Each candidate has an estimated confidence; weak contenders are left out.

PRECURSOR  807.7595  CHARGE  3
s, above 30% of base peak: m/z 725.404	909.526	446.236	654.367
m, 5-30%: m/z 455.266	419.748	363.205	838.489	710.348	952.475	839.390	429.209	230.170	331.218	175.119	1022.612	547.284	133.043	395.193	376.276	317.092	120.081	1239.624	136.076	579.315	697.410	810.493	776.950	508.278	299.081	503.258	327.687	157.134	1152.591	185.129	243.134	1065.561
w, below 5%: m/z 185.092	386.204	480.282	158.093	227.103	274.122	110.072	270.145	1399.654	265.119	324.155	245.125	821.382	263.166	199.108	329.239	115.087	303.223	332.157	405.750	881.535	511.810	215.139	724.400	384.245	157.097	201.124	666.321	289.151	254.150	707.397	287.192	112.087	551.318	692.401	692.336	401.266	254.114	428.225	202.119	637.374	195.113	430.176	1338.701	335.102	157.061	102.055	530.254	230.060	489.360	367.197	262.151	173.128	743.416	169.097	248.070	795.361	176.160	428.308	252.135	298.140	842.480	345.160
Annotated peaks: 725.404 b5 | 909.526 b7 | 446.236 y4 | 654.367 b4 | 838.489 b6 | 710.348 y6 | 952.475 y8 | 839.390 y7 | 429.209 y4-NH3 | 230.170 intact tag | 331.218 b1 | 175.119 y1 | 1022.612 b8 | 547.284 y5 | 133.043 imm C(cam) | 395.193 internal-PPEA | 317.092 internal-C[+57.0215]SS-H2O | 1239.624 y11 | 136.076 imm Y | 579.315 internal-PPEAIA | 697.410 a5 | 810.493 a6 | 508.278 internal-PPEAI | 157.134 internal-AI-CO | 1152.591 y10 | 185.129 internal-AI | 243.134 internal-LE | 1065.561 y9 | 185.092 internal-PS | 158.093 y1-NH3 | 227.103 internal-PE | 274.122 internal-LC[+57.0215] | 1399.654 y12 | 265.119 internal-YT | 324.155 internal-PPE | 245.125 y2-NH3 | 821.382 y7-H2O | 199.108 internal-TP | 303.223 a1 | 332.157 y3-NH3 | 881.535 a7 | 215.139 internal-LE-CO | 157.097 internal-PS-CO | 201.124 internal-SL | 707.397 b5-H2O | 112.087 imm R-NH3 | 692.336 y6-H2O | 428.225 y4-H2O | 195.113 internal-PP | 1338.701 b11-H2O | 335.102 internal-C[+57.0215]SS | 102.055 imm E | 530.254 y5-NH3 | 230.060 internal-C[+57.0215]S-H2O | 262.151 y2 | 173.128 internal-SL-CO | 248.070 internal-C[+57.0215]S | 298.140 internal-PEA | 345.160 internal-ALC[+57.0215]
First choice: [+229.1629]-TPPEAIALC[+57.0215]SSLLEYTPSSR 99%
Modified residues: a TMT 6/10/11-plex tag on the N-terminus and carbamidomethylation on C9; Monoisotopic mass: 2420.2460 Da; Error: +4.4 ppm; Share of listed intensity explained: 72%; Backbone bonds with an ion: 16 of 19; From protein: Glycogen synthase kinase-3 alpha (Gsk3a, Q2NL51); Protein's organism: Mus musculus

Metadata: The sample material stems from Mus musculus. Digestion was done with trypsin. Mass spectrometer used: Q Exactive HF.